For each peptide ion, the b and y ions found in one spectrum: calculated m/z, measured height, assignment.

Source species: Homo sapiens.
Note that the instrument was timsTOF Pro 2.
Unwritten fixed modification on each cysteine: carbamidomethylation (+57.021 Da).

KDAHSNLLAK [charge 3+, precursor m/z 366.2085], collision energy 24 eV
(879.468,30) (b8)
(782.452,70) (y7)
(766.384,88) (b7)
(645.393,59) (y6)
(539.257,71) (b5)
(452.225,94) (b4)
(444.318,70) (y4)
(383.696,100) (b7++)
(331.234,86) (y3)
(327.154,57) (b6++)

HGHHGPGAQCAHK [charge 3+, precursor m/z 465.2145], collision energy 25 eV
(925.431,34) (y9)
(868.409,68) (y8)
(771.357,54) (y7)
(751.338,48) (b8)
(714.335,19) (y6)
(680.301,18) (b7)
(624.265,63) (b12++)
(623.280,68) (b6)
(600.278,89) (y11++)
(526.227,35) (b5)
(520.217,71) (b10++)
(515.240,36) (y4)
(469.205,68) (b4)
(463.219,53) (y9++)
(440.202,100) (b9++)

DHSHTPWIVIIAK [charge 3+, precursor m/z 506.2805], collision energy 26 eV
(974.448,29) (b8)
(939.603,34) (y8)
(861.364,49) (b7)
(842.550,29) (y7)
(656.471,30) (y6)
(578.232,90) (b5)
(543.386,100) (y5)
(537.262,51) (b9++)
(487.728,79) (b8++)
(477.184,67) (b4)
(470.305,48) (y8++)
(444.318,58) (y4)
(431.186,43) (b7++)
(340.125,52) (b3)
(331.234,44) (y3)